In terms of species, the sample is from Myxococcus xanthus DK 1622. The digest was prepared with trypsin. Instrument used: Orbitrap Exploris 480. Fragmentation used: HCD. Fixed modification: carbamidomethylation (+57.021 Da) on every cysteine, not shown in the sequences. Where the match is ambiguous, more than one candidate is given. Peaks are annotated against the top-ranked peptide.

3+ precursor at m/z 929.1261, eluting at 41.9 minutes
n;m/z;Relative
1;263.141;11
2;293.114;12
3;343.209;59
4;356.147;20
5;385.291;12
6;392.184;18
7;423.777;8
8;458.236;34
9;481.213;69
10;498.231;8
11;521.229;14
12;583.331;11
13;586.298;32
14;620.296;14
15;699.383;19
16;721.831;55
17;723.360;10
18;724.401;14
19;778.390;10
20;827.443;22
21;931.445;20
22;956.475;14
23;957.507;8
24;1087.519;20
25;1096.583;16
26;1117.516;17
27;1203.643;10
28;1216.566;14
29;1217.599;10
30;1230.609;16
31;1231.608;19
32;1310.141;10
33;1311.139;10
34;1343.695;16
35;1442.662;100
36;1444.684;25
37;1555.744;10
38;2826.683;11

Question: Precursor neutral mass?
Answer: The value is 2784.356 Da, the product of (m/z − 1.00728) and 3.

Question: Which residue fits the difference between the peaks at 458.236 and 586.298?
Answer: A gap of 128.062 fits glutamine (Q), residue mass 128.059.

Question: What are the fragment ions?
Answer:
ion	m/z
y3 +PAR	343.209
y4 +D	458.236
y5 +Q	586.298
y6 +L	699.383
y7 +Q	827.443
y8 +E	956.475
y9 +M	1087.519
y10 +E	1216.566
y12 +PE	1442.662
y12²⁺	721.831
y13 +L	1555.744
y13²⁺	778.390
b2 +VY	263.141
b3 +E	392.184
b5 +VE	620.296
b8 +PVD	931.445
b9 +W	1117.516
b10 +L	1230.609
b11 +L	1343.695
int YE	293.114
int PEE	356.147
int YEVE	521.229
int PVDWLL	724.401
b10 M+1	1231.608

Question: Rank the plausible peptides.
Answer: VYEVEPVDWLLPEEMEQLQDPAR
Estimated confidence: very likely, 90%
Also possible: nothing close

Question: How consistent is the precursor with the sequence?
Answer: Calc. m/z 929.1178, error +8.9 ppm.